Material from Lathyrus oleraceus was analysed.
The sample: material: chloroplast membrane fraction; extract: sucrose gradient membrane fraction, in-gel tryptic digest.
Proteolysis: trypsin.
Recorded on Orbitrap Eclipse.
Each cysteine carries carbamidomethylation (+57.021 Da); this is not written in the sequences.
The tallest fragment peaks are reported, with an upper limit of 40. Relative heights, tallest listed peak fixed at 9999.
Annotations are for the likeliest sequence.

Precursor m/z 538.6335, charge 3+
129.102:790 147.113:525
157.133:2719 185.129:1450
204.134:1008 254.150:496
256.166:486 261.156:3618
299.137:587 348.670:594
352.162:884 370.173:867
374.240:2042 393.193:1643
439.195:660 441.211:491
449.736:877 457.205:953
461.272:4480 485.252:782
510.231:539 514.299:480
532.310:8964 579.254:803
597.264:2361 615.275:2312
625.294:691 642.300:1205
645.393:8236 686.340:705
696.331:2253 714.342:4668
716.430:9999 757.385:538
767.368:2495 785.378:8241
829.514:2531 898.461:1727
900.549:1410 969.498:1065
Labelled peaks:
147.113,y1 +K
204.134,y2 +G
261.156,y3 +G
374.240,y4 +L
461.272,y5 +S
532.310,y6 +A
645.393,y7 +L
716.430,y8 +A
829.514,y9 +I
900.549,y10 +A
370.173,b5
441.211,b6 +A
615.275,b8 +SS
714.342,b9 +V
785.378,b10 +A
898.461,b11 +I
969.498,b12 +A
129.102,y1-H2O
514.299,y6-H2O
352.162,b5-H2O
510.231,b7-H2O
597.264,b8-H2O
696.331,b9-H2O
767.368,b10-H2O
757.385,a10
157.133,internal-AI-CO
185.129,internal-AI
256.166,internal-AIA
299.137,internal-PGGS
457.205,internal-PGGSAS
Proposed peptide: APGGSASSVAIALASLGGK, probability 0.95
Mods: none | Monoisotopic mass: 1612.8784 Da | Error: +0.1 ppm | Intensity explained: 90% | Cleavages seen: 13 of 18 | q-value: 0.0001 | Protein match: Fructokinase-like 2 (KIW84_023860, A0A9D4YIK8) | Protein positions: 259-277 | Organism: Pisum sativum | Precursor neutral mass: 1612.879 Da | Order not fixed by the main ion series: A1-S5